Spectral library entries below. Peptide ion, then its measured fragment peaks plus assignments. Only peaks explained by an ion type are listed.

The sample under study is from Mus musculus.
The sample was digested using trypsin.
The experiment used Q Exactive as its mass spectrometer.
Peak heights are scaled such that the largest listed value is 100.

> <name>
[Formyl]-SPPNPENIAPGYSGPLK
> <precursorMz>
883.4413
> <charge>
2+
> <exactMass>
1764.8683
      Mass   I(rel) %        ion
================================
   818.443        100         y8
   889.478         50         y9
  1343.702         31 y13 isotope
  1342.701         27        y13
   341.147         21    int NPE
   501.303         15         y5
   195.077         15     b2-H2O
   309.156         14    int PPN
   357.250         11         y3
   825.929         11     y16 2+
  1116.610         11        y11
   414.272         10         y4
   213.087          5         b2
   800.437          4     y8-H2O
   877.405          4         b8
   454.232          4   int PENI
   227.103          4     int PE
   212.103          4     int PN
   633.253          4     b6-NH3
   407.157          4     b4-NH3
   185.092          4         a2
   535.253          3  int PPNPE
   310.141          3         b3
Estimated probability: 0.85
Next best: S[Formyl]PPNPENIAPGYSGPLK (prob. 0.05)